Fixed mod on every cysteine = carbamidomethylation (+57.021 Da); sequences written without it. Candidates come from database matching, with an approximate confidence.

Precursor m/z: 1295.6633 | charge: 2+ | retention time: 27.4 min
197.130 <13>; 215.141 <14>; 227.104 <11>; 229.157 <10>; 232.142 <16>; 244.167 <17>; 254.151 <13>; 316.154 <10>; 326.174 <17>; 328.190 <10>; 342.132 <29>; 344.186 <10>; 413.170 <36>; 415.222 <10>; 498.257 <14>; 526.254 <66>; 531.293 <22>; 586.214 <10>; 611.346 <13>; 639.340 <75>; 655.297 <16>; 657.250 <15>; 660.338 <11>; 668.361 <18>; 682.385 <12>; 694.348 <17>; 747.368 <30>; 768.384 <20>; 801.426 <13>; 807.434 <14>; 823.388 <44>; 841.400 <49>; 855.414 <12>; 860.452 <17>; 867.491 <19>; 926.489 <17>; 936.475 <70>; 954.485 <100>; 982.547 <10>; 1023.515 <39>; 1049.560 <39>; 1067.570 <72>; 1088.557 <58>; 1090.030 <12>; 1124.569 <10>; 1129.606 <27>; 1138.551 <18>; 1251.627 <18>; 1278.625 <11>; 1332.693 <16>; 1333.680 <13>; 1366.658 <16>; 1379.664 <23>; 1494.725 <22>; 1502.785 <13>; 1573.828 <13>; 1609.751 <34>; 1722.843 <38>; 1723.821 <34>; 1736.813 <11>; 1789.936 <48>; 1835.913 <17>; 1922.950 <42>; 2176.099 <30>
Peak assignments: {"y_2+": 232.142, "y_5+": 531.293, "y_6+": 660.338, "y_7+": 747.368, "y_8+": 860.452, "y_9+": 1023.515, "y_10+": 1138.551, "y_11+": 1251.627, "y_12+": 1366.658, "y_13+": 1494.725, "y_14+": 1609.751, "y_15+": 1722.843, "y_16+": 1835.913, "y_17+": 1922.950, "y_20+": 2176.099, "y_20++": 1088.557, "b_2+": 215.141, "b_3+": 344.186, "b_4+": 415.222, "b_7+": 668.361, "b_2-H2O+": 197.130, "b_3-H2O+": 326.174, "int(PGV)": 254.151}
Candidate sequences:
  LTEAPGVSILDQDLDYLSEGLEGR (90%)
Molecular formula: C112H180N28O42
Error: +12.0 ppm
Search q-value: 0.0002
Protein: Oxidative stress-induced growth inhibitor 1 (OSGIN1, Q9UJX0)
Position in protein: 57-80
Organism: Homo sapiens

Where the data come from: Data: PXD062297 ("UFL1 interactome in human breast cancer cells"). Biological source: Homo sapiens. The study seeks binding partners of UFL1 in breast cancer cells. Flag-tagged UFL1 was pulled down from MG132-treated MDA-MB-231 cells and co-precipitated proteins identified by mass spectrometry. Sample details: strain: MDA-MB-231; material: cells; genotype: stable expression of Flag-UFL1; treatment: MG132; anti-Flag pull-down of Flag-UFL1; time: 6 h MG132; extract: anti-Flag immunoprecipitate, in-gel tryptic digest. The enzyme used for digestion was trypsin. The measurements used Q Exactive as the mass spectrometer and HCD for fragmentation.